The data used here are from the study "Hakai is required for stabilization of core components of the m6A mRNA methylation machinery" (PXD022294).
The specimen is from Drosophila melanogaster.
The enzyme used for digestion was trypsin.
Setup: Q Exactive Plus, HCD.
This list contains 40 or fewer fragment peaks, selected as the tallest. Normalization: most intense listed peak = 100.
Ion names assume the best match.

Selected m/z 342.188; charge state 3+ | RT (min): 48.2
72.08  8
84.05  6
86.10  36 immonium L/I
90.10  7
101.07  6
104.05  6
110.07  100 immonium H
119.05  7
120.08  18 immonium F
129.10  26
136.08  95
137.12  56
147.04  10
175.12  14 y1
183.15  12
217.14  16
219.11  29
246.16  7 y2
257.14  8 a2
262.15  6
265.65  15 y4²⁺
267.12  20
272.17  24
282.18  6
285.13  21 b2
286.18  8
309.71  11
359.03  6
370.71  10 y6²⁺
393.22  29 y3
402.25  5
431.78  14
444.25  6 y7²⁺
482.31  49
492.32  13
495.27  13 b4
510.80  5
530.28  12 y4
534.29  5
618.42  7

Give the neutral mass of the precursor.
Neutral mass: 1023.542 Da; formula: (m/z − 1.00728) × 3.

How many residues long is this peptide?
It has 8 residues.

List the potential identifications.
HFPIHFAR, probability 99%

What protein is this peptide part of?
CWF19-like protein 1 homolog (CG7741, A1Z8J0), residues 492 to 499; the same sequence is also encoded elsewhere (other genes: 2).

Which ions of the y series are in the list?
y1, y2, y3, y4, y6 and y7.